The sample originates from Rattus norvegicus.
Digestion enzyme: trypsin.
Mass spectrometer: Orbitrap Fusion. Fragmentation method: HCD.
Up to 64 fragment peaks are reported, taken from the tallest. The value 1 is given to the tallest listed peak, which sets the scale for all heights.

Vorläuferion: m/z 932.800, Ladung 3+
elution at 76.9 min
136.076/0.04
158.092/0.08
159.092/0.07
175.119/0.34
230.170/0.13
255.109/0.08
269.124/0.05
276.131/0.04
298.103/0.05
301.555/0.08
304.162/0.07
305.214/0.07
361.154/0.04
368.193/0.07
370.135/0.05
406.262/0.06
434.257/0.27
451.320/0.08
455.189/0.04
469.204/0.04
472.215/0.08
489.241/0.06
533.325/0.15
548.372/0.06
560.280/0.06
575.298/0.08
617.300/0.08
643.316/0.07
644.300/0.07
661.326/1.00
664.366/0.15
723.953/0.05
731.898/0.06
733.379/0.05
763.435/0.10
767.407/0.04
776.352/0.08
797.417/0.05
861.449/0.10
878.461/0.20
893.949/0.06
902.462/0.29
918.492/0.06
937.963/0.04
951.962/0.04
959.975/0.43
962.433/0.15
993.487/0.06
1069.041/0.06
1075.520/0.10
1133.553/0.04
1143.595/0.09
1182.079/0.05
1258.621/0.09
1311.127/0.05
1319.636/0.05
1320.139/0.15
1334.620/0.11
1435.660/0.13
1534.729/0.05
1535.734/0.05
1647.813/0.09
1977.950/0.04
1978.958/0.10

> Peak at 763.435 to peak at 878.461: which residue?
A difference of 115.026 is observed; it matches aspartate (D), residue mass 115.027.

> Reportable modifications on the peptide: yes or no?
Yes, the peptide bears a TMTpro tag on the N-terminus.

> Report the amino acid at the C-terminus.
Arginine (R)

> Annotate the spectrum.
y1 at 175.119; y2 at 304.162; y4 at 489.241; y5 at 560.280; y6 at 661.326; y7 at 776.352; y8 at 962.433; y9 at 1075.520; y11 at 1334.620; y12 at 1435.660; y13 at 1534.729; y14 at 1647.813; y15(2+) at 902.462; y16(2+) at 959.975; y20(2+) at 1182.079; b1 at 434.257; b2 at 533.325; b3 at 664.366; b4 at 763.435; b5 at 878.461; b6 at 993.487; b7(2+) at 575.298; b10(2+) at 731.898; b11(2+) at 797.417; b12(2+) at 861.449; y1-NH3 at 158.092; y4-NH3 at 472.215; y6-H2O at 643.316; y6-NH3 at 644.300; y15-NH3(2+) at 893.949; a1 at 406.262; int. TMQ at 361.154; Imm-W at 159.092; intact tag at 305.214; y13+i at 1535.734

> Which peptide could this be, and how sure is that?
[TMTpro]-EVMVDDRLVTMQIWDTAGQER [99%]

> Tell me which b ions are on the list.
b1, b2, b3, b4, b5, b6, b7, b10, b11 and b12.

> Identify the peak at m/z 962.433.
The ion at m/z 962.433 is y8, corresponding to the last 8 residues (WDTAGQER), charge 1+.

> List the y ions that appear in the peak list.
y1, y2, y4, y5, y6, y7, y8, y9, y11, y12, y13, y14, y15, y16 and y20.